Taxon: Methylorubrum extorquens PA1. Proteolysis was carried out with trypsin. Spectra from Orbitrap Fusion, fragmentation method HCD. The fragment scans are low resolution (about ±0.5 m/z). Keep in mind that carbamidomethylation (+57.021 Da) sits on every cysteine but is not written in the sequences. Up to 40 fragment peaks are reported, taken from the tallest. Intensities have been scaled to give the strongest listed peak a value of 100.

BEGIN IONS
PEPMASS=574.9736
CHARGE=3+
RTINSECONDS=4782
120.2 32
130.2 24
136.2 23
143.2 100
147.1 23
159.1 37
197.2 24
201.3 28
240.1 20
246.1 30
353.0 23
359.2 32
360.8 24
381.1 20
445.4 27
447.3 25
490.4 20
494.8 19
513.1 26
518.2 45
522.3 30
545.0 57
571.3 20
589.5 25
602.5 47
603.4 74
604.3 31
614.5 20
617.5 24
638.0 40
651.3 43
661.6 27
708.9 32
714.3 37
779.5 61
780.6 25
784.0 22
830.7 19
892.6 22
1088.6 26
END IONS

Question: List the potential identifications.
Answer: AVETYAPVIQEYLAR
Estimated confidence: secure, 99%

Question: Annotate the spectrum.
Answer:
| m/z | ion |
|---|---|
| 136.2 | imm. Y |
| 143.2 | a2 |
| 201.3 | b4++ |
| 246.1 | y2 |
| 359.2 | y3 |
| 522.3 | y4 |
| 545.0 | y9++ |
| 651.3 | y5 |
| 714.3 | b7-H2O |
| 779.5 | y6 |
| 780.6 | y6 iso1 |
| 892.6 | y7 |
| 1088.6 | y9 |